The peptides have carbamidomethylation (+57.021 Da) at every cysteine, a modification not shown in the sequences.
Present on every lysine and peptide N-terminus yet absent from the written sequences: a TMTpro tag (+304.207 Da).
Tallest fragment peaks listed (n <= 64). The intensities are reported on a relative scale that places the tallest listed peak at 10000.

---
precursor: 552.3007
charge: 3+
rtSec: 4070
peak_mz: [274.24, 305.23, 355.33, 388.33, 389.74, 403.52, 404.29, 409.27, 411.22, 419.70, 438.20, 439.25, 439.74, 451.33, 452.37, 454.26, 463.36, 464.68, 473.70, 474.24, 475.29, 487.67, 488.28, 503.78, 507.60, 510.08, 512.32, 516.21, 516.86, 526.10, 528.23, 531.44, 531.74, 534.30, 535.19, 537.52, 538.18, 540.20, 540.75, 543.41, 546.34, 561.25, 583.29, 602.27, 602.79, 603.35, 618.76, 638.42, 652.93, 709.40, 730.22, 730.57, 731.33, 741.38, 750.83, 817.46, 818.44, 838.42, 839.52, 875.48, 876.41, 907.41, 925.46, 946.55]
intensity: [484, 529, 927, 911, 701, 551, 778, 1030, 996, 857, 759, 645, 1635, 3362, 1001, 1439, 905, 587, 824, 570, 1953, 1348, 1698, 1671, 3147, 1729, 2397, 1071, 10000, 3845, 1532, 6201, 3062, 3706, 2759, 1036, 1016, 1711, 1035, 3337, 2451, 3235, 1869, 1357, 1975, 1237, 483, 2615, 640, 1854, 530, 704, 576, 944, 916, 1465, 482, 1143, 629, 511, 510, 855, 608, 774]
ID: VAYAESFATHVR
Probability correct: 0.99
Calculated mass: 1653.8799 Da; Precursor error: +0.2 ppm; Intensity explained: 25%; Cleavages seen: 11 of 11; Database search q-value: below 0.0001; Precursor neutral mass: 1653.880 Da; Order not shown by the fragments: none
Peak annotations: {"y2": 274.24, "b1": 404.29, "y7(2+)": 409.27, "y3": 411.22, "b6-H2O(2+)": 454.26, "b6(2+)": 463.36, "y8(2+)": 473.70, "b2": 475.29, "y4": 512.32, "precursor-H2O(3+)": 546.34, "y5": 583.29, "b3": 638.42, "b4": 709.40, "b11(2+)": 741.38, "y7": 817.46, "y7 isotope": 818.44, "b5": 838.42, "b5 isotope": 839.52, "b6": 925.46, "y8": 946.55}

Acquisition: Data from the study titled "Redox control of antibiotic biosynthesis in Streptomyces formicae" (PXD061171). Origin (species): Streptomyces formicae. Sample details: material: whole-cell biomass; medium: SFM agar; time: 5 days growth. The protease used was trypsin. MS2 spectra: CID, acquired on Orbitrap Eclipse. Fragment tolerance: 0.5 m/z.